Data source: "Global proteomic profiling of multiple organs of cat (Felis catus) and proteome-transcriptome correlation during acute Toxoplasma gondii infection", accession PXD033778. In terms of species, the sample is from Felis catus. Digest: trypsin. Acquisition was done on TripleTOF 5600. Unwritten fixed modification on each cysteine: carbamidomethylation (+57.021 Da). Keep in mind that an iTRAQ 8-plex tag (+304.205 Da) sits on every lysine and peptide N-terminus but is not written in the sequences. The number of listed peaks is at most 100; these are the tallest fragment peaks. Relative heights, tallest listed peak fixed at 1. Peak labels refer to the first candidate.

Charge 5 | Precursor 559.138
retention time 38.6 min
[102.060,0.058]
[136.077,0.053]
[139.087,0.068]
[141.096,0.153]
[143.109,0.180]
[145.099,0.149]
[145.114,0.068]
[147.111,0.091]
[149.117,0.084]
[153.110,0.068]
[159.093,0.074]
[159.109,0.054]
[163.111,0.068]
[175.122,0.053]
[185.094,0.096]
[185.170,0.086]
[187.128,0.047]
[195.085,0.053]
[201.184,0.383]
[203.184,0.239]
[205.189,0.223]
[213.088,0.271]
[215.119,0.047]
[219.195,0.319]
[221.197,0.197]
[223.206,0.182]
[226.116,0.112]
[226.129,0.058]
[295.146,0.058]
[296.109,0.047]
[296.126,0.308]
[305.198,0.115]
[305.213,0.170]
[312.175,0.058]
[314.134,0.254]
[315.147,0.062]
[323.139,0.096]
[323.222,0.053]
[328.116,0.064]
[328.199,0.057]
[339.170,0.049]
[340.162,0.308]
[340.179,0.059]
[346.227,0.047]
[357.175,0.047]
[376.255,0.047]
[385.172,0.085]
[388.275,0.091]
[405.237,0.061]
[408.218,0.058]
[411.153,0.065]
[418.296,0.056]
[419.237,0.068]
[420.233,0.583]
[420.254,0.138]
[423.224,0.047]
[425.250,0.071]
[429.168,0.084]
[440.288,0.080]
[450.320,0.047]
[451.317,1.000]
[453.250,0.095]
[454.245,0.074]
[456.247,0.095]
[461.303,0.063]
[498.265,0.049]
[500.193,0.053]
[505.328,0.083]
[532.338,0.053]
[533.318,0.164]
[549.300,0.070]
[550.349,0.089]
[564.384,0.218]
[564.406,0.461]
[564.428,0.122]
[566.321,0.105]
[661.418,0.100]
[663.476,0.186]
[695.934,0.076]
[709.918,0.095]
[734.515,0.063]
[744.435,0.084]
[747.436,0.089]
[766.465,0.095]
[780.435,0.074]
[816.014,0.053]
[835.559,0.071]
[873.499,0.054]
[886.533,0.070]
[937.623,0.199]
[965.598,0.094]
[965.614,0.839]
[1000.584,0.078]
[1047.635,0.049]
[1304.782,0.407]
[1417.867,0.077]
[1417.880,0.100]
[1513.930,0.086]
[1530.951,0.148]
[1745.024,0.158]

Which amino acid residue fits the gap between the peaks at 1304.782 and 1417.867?
The step is 113.085; leucine or isoleucine (L/I) has residue mass 113.084 and matches it.

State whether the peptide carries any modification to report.
No modifications to list.

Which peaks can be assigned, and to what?
296.126: int PDT-18 | 305.213: whole tag | 314.134: int PDT | 328.116: int DPD | 340.162: int PQN | 385.172: int PDTA | 420.233: b1 | 440.288: int NLLV | 451.317: y1 | 453.250: int PQNL | 505.328: a2 | 533.318: b2 | 564.406: y2 | 663.476: y3 | 734.515: y4 | 835.559: y5 | 937.623: a3 | 965.614: b3 | 1047.635: y7 | 1304.782: b6 | 1417.867: b7 | 1513.930: b8-17 | 1530.951: b8 | 1745.024: b10

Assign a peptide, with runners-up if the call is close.
DIKPQNLLVDPDTAVLK (confidence 0.99)

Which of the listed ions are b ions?
b1, b2, b3, b6, b7, b8 and b10.